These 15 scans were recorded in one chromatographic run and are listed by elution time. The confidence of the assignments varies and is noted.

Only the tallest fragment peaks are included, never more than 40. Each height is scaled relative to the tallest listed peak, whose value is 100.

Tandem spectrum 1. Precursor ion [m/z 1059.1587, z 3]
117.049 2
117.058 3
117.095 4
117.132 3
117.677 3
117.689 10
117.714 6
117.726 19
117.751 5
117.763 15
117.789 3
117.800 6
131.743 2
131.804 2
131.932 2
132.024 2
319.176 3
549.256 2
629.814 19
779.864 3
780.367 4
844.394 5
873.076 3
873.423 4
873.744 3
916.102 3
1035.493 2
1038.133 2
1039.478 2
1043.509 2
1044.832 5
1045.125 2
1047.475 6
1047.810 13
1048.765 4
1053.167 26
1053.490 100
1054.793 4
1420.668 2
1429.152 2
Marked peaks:
ion	m/z
y3	319.176
y5	549.256
y12^2	629.814
y15^2	779.864
y15^2 iso1	780.367
y16^2	844.394
precursor-H2O^3	1053.167
precursor-NH3^3	1053.490
b27-NH3^2	1420.668
b27^2	1429.152
Proposed peptide: QTAEESGESGRVKEENGEPRQAGAETEGSR
Estimated probability: 60%
Not ruled out: none found

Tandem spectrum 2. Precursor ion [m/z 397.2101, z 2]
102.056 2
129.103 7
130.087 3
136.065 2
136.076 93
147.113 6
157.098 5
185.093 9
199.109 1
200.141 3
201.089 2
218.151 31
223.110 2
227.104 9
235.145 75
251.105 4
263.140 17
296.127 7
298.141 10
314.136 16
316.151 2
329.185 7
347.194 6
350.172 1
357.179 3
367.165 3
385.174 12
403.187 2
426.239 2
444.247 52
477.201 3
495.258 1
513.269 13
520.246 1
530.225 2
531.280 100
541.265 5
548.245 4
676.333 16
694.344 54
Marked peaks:
ion	m/z
E immonium	102.056
y1-H2O	129.103
y1-NH3	130.087
Y immonium	136.076
y1	147.113
int. SP-CO	157.098
int. SP	185.093
int. PE-CO	199.109
y2-H2O	200.141
int. EA	201.089
y2	218.151
int. YS-CO	223.110
int. PE	227.104
a2	235.145
int. YS	251.105
b2	263.140
int. SPE-H2O	296.127
int. PEA	298.141
int. SPE	314.136
y3-H2O	329.185
y3	347.194
b3	350.172
int. SPEA	385.174
y4-H2O	426.239
y4	444.247
int. YSPE	477.201
y5-H2O	513.269
y5	531.280
y6-H2O	676.333
y6	694.344
Proposed peptide: VYSPEAK
Estimated probability: 99%
Not ruled out: none found
Modified residues: none | Error: +4.9 ppm | Protein: Aminotransferase (DEACI_1965, A0A8S0VXT4)

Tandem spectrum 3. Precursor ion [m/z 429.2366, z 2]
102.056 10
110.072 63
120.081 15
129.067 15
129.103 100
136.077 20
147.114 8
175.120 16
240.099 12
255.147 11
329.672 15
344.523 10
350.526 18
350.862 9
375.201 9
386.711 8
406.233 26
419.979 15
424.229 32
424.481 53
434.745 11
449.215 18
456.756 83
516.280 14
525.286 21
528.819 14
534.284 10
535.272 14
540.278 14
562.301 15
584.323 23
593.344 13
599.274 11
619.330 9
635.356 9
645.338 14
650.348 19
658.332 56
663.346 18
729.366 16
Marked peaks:
ion	m/z
y1-H2O	129.103
y1	147.114
y5^2	329.672
y3	375.201
y5	658.332
y6	729.366
Proposed peptide: KAPWNNK
Estimated probability: 90%
Not ruled out: none found
Modified residues: none | Error: +3.6 ppm | Protein: Heme-binding protein A (DEACI_2838, A0A8S0Y3K4)

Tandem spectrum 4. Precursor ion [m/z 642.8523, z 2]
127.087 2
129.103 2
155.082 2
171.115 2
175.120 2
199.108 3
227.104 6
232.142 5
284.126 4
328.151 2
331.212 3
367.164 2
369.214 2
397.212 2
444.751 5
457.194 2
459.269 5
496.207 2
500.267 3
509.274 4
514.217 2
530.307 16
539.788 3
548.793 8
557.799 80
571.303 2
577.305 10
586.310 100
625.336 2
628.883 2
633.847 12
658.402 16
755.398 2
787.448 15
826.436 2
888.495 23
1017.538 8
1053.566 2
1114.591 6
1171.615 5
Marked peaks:
ion	m/z
int. GP-CO	127.087
int. GP	155.082
b2	171.115
y1	175.120
int. PE-CO	199.108
int. PE	227.104
y2	232.142
int. GPE	284.126
int. PET	328.151
y3	331.212
a4	369.214
b4	397.212
y8^2	444.751
int. PETE	457.194
y4	459.269
y9-H2O^2	500.267
y9^2	509.274
y5	530.307
y10-H2O^2	548.793
y10^2	557.799
y11-H2O^2	577.305
y11^2	586.310
precursor-H2O^2	633.847
y6	658.402
b7	755.398
y7	787.448
b8	826.436
y8	888.495
y9	1017.538
b10	1053.566
y10	1114.591
y11	1171.615
Proposed peptide: IGPETEKAQVGR
Estimated probability: 99%
Not ruled out: none found
Modified residues: none | Error: +5.2 ppm | Protein: Methylmalonyl-CoA mutase (DEACI_1922, A0A8S0W337)

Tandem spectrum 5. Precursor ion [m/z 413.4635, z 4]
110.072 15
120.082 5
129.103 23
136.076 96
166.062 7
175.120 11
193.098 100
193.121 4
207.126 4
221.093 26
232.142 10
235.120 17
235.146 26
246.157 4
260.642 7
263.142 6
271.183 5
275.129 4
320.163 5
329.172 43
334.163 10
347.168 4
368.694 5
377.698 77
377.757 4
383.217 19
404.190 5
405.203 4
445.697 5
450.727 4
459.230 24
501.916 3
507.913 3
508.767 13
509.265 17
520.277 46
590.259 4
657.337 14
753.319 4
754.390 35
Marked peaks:
ion	m/z
H immonium	110.072
Y immonium	136.076
y1	175.120
y2	232.142
y3	347.168
y4	404.190
y8^2	445.697
y6	590.259
y7	753.319
Proposed peptide: LKYVEKHYGEGDGR
Estimated probability: 99%
Not ruled out: none found
Modified residues: none | Error: +5.3 ppm | Protein: Conserved protein (DEACI_2399, A0A8S0WYY6)
Looks chimeric with: GYVYPHHHAR, 3+, precursor 412.87. Ions: b2 221.093, y2 246.157, b3 320.163, y3 383.217, y4 520.277, y5 657.337, y6 754.390

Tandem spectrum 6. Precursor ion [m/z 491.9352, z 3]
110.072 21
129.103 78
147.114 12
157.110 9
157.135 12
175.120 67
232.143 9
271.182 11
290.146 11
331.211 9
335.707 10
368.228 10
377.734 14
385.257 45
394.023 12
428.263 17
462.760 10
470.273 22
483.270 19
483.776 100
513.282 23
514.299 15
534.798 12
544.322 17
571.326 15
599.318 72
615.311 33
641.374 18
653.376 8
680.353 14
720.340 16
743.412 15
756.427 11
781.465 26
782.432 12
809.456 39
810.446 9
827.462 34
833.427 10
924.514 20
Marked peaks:
ion	m/z
y1-H2O	129.103
y1	147.114
b7^2	377.734
b5	513.282
b10^2	534.798
b6	641.374
y6	720.340
y7	833.427
Proposed peptide: RAEGVKLAQDMQK
Estimated probability: 90%
Not ruled out: none found
Modified residues: none | Error: +4.6 ppm | Protein: UPF0701 protein YloC (DEACI_0135, A0A8S0Y4B4)

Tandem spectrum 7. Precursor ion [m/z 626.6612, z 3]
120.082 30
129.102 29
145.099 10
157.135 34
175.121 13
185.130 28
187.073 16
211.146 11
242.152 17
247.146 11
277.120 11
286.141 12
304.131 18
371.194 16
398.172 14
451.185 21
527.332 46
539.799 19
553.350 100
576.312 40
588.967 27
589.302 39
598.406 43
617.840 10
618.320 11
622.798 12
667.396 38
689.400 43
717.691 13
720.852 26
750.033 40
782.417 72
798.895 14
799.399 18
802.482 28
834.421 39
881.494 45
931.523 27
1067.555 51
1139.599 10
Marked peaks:
ion	m/z
y1	175.121
b2	211.146
y5	576.312
y16^3	588.967
y16^3 iso1	589.302
y12^2	720.852
y14^2	798.895
y14^2 iso1	799.399
y15^2	834.421
Proposed peptide: LPAGVVSYEEKEKDASR
Estimated probability: 90%
Not ruled out: none found
Modified residues: none | Error: +4.6 ppm | Protein: MttA/Hcf106 family (DEACI_2413, A0A8S0Y377)
Looks chimeric with: LAGEVDNPPLAR, 2+, precursor 626.34. Ions: b2 185.130, b3 242.152, b4 371.194, y5 553.350, y6 667.396, y7 782.417, y8 881.494, y10 1067.555

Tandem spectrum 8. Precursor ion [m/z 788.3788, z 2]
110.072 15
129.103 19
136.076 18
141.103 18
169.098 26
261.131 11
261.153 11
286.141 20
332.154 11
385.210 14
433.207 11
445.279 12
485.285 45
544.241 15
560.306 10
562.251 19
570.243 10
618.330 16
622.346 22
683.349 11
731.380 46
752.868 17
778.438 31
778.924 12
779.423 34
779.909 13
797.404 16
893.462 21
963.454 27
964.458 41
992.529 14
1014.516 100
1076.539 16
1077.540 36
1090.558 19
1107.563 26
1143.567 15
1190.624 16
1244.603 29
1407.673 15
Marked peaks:
ion	m/z
y1-H2O	129.103
Y immonium	136.076
a2	141.103
b2	169.098
y2	261.153
b4	433.207
y4	445.279
b5-H2O	544.241
y5	560.306
b5	562.251
int. PEEVD	570.243
y13^2	752.868
y9	1014.516
y10	1143.567
y11	1244.603
y12	1407.673
Proposed peptide: APYTEPEEVDIANK
Estimated probability: 90%
Not ruled out: none found
Modified residues: none | Error: -2.1 ppm | Protein: CoB--CoM heterodisulfide reductase 1 iron-sulfur subunit A (DEACI_0457, A0A8S0W1S7)
Looks chimeric with: VGEVILGATSEQGGTR, 2+, precursor 787.42. Ions: b3 286.141, b4 385.210, y10 963.454, y11 1076.539

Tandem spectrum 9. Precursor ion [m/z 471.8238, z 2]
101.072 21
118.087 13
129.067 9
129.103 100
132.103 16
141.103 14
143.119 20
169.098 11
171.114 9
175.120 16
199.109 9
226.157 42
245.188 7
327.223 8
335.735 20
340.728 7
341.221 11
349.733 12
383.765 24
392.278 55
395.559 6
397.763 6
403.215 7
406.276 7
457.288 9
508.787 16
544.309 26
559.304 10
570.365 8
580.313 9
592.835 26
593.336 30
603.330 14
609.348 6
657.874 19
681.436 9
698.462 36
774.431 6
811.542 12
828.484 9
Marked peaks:
ion	m/z
y1	132.103
y2	245.188
b6-H2O^2	340.728
b6-NH3^2	341.221
b6^2	349.733
b7-NH3^2	397.763
b7^2	406.276
b6-NH3	681.436
b6	698.462
b7	811.542
Proposed peptide: KLKTNLLI
Estimated probability: 75%
Not ruled out: none found

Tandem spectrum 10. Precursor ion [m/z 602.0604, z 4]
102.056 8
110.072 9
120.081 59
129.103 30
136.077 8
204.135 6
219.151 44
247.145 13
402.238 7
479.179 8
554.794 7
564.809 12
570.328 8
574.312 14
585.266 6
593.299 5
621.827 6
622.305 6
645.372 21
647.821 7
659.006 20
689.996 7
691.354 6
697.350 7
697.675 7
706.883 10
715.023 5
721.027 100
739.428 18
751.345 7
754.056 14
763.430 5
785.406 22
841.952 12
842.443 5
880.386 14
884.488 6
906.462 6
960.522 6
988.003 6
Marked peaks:
ion	m/z
E immonium	102.056
H immonium	110.072
y1-H2O	129.103
y11^2	564.809
y12^2	621.827
b6	622.305
y6	645.372
y14^2	706.883
b7	751.345
y15^2	763.430
b8	880.386
y9	960.522
Proposed peptide: GHQVEAEELGLNPASLDPSSARK
Estimated probability: 90%
Not ruled out: none found
Modified residues: none | Error: +5.9 ppm | Protein: 3-isopropylmalate dehydratase (DEACI_0558, A0A8S0XX40)

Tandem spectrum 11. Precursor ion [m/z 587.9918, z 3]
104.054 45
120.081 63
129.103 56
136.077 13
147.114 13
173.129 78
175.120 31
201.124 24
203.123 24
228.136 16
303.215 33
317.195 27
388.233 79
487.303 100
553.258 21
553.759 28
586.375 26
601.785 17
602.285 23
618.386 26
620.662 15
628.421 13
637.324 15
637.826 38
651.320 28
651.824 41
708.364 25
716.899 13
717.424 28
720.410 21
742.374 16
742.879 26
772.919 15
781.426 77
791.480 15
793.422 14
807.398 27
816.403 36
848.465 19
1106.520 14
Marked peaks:
ion	m/z
F immonium	120.081
a2	173.129
y1	175.120
b2	201.124
y2	303.215
y11^2	716.899
y12-NH3^2	772.919
y12^2	781.426
y6	793.422
Proposed peptide: TVEIREIQDFLDKR
Estimated probability: 90%
Not ruled out: none found
Modified residues: none | Error: +6.5 ppm | Protein: Uncharacterized protein (DEACI_0532, A0A8S0X3Q8)

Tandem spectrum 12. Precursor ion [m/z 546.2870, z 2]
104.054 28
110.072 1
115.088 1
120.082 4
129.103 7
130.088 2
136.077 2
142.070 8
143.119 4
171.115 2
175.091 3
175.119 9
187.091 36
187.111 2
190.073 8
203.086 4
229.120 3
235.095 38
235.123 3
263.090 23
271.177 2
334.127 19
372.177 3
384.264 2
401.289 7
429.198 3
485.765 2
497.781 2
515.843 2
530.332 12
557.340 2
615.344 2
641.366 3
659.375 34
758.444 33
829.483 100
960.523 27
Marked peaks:
ion	m/z
M immonium	104.054
int. AV-CO	143.119
int. AV	171.115
int. MA-CO	175.091
y1	175.119
int. MA	203.086
int. VE	229.120
a2	235.095
b2	263.090
y2-NH3	271.177
b3	334.127
int. EEL	372.177
y3-NH3	384.264
y3	401.289
int. AVEE	429.198
y4	530.332
y5-H2O	641.366
y5	659.375
y6	758.444
y7	829.483
y8	960.523
Proposed peptide: MMAVEELLR
Estimated probability: 99%
Not ruled out: none found
Modified residues: none | Error: +7.3 ppm | Protein: Twitching mobility protein (DEACI_1537, A0A8S0WP09)

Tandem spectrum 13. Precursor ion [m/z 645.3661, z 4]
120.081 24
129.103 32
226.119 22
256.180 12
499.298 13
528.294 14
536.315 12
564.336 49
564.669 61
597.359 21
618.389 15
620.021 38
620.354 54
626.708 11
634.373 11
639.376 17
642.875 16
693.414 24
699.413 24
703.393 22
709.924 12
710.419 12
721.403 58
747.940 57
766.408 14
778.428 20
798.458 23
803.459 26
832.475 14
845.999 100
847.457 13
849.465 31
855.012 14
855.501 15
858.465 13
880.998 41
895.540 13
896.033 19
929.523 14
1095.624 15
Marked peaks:
ion	m/z
b2-NH3^2	120.081
b2	256.180
y5	528.294
y18^3	620.021
y18^3 iso1	620.354
b6	634.373
a7	693.414
b7-H2O	703.393
y13^2	709.924
b7	721.403
y7	778.428
y16^2	832.475
y8	849.465
y17^2	880.998
y18^2	929.523
y10	1095.624
Proposed peptide: RVPPPSSPPSASPLLFVAHLANAPR
Estimated probability: 90%
Not ruled out: none found
Modified residues: none | Error: +6.7 ppm | Protein: 4Fe-4S ferredoxin iron-sulfur binding domain protein (DEACI_2638, A0A8S0XXX1)

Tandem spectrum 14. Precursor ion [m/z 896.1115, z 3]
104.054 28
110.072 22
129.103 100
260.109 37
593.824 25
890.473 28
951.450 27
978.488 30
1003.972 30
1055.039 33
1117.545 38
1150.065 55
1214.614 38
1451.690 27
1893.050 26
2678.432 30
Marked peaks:
ion	m/z
M immonium	104.054
y1-H2O	129.103
b2	260.109
y16-H2O^2	890.473
y18^2	978.488
y11	1117.545
y21^2	1150.065
Proposed peptide: MQKPMDASYKLYIGGQWVEGAEGK
Estimated probability: 60%
Not ruled out: none found

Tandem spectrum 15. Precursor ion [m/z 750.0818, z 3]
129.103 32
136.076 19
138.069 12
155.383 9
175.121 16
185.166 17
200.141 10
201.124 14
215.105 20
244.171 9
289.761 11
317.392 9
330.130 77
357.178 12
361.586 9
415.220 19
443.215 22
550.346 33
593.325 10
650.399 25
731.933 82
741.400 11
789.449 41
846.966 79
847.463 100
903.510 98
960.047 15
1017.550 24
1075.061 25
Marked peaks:
ion	m/z
Y immonium	136.076
y1	175.121
int. SI	201.124
b2	215.105
b3	330.130
a4	415.220
b4	443.215
y9^2	550.346
y11^2	650.399
y12^2	731.933
y13^2	789.449
y14^2	846.966
y14^2 iso1	847.463
y15^2	903.510
y16^2	960.047
y17^2	1017.550
y18^2	1075.061
Proposed peptide: VDDILDDYSIPLGQIRFLR
Estimated probability: 90%
Not ruled out: none found
Modified residues: none | Error: +14.9 ppm | Protein: Carbon monoxide dehydrogenase accessory protein CooC (DEACI_1306, A0A8S0X5P8)

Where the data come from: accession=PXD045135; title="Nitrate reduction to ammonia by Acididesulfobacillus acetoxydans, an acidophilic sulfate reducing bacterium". Sample from Acididesulfobacillus acetoxydans. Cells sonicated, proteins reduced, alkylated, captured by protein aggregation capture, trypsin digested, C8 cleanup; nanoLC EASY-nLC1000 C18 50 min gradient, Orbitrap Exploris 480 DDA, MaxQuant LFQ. Experimental condition: strain: DSM 29876; material: cells; medium: anoxic basal medium with glycerol and yeast extract; time: mid-exponential phase; treatment: sulfate as electron acceptor (20 mM sulfate). Enzyme: trypsin. Fragmentation was carried out by HCD, with Orbitrap Exploris 480 as the instrument.